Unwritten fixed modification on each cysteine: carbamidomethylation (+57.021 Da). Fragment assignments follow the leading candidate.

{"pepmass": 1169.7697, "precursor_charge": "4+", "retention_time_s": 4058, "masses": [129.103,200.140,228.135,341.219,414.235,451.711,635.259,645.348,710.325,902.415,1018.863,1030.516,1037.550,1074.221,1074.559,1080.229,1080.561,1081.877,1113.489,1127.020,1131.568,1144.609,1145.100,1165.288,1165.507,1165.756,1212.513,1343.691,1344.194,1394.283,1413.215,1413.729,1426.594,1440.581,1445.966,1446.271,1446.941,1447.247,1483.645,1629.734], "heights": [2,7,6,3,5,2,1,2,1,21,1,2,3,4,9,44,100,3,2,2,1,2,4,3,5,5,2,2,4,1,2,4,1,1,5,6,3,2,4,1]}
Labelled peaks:
635.259 y5
902.415 y8 +PGI
451.711 y8^2
1030.516 y9 +K
1131.568 y10 +T
710.325 y12^2 +CQ
1426.594 y36^3
228.135 b2 +NL
341.219 b3 +I
1127.020 b19^2
200.140 a2
Best hit: NLIGTYMCICGPGYQRRPDGEGCIDENECQTKPGICENGR as its M+1 isotope (prob. 0.50); NLIGTYMCICGPGYQRRPDGEGCIDEN[+0.9840]ECQTKPGICENGR (prob. 0.05)
Deamidation and a 13C precursor both add about 1 Da.
Precursor neutral mass: 4675.050 Da (M+1 peak)

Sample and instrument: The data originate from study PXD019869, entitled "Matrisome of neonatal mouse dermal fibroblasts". The specimen is from Mus musculus. Fibroblast-derived ECM decellularized (Triton X-100, ammonium hydroxide), solubilized in 8 M urea/DTT, deglycosylated, Lys-C/trypsin digested; nanoLC C18 120-min gradient, Orbitrap Velos Pro, data-dependent top-10 HCD. The digest was prepared with trypsin. Note that the instrument was LTQ Orbitrap Velos.